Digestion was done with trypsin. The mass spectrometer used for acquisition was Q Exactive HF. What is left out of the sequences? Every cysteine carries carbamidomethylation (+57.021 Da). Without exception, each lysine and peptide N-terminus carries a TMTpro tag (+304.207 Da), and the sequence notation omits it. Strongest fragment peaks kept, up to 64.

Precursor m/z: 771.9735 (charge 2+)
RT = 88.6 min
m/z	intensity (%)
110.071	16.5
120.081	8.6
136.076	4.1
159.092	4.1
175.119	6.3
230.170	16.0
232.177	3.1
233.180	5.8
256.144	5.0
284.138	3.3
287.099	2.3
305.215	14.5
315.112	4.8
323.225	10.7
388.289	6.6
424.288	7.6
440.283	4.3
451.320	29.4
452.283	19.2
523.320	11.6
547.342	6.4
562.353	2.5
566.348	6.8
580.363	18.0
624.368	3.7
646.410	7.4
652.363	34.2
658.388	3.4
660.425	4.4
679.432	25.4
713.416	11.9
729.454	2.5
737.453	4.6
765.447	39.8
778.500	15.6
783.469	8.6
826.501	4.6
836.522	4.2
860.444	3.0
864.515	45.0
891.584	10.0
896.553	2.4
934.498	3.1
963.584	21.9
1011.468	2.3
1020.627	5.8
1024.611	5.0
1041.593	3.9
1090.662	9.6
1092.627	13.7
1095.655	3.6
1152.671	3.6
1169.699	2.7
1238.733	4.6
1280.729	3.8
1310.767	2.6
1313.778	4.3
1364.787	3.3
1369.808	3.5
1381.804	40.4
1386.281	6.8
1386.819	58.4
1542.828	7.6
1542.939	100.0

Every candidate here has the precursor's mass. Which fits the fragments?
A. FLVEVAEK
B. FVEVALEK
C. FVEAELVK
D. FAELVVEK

Candidate D. The counts of b and y ions that match are 5 for A, 5 for B, 3 for C and 13 for D.

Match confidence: 0.99
Peaks accounted for: 120.081: immonium F, 305.215: cleaved tag, 424.288: a1, 451.320: y1, 452.283: b1, 523.320: b2, 562.353: y2-H2O, 580.363: y2, 624.368: a3, 652.363: b3, 679.432: y3, 737.453: a4, 765.447: b4, 778.500: y4, 836.522: a5, 864.515: b5, 891.584: y5, 963.584: b6, 1020.627: y6, 1092.627: b7, 1542.939: precursor